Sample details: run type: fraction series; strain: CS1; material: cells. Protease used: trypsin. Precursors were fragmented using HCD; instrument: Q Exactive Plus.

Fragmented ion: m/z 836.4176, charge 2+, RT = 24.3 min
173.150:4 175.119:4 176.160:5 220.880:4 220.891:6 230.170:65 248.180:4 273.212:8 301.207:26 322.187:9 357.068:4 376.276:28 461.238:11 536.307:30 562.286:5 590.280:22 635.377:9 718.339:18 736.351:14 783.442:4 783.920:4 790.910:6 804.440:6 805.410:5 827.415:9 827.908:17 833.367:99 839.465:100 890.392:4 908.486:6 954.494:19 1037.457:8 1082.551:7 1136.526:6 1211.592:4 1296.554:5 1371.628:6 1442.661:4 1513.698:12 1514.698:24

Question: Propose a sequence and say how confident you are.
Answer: [TMT6plex]-AC[Carbamidomethyl]EQN[Deamidated]GFVC[Carbamidomethyl]K[TMT6plex], almost certain

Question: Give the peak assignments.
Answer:
cleaved tag	230.170
a1	273.212
b1	301.207
y1	376.276
b2	461.238
y2	536.307
a3	562.286
b3	590.280
y3	635.377
b4	718.339
prec-H2O²⁺	827.415
prec-NH3²⁺	827.908
b5	833.367
y5	839.465
b6	890.392
y6	954.494
b7	1037.457
y7	1082.551
b8	1136.526
y8	1211.592
b9	1296.554
y9	1371.628

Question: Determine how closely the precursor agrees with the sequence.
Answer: With a calculated m/z of 836.4154, the error comes to +2.7 ppm.

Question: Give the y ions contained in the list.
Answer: y1, y2, y3, y5, y6, y7, y8 and y9.

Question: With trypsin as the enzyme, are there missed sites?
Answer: No, none.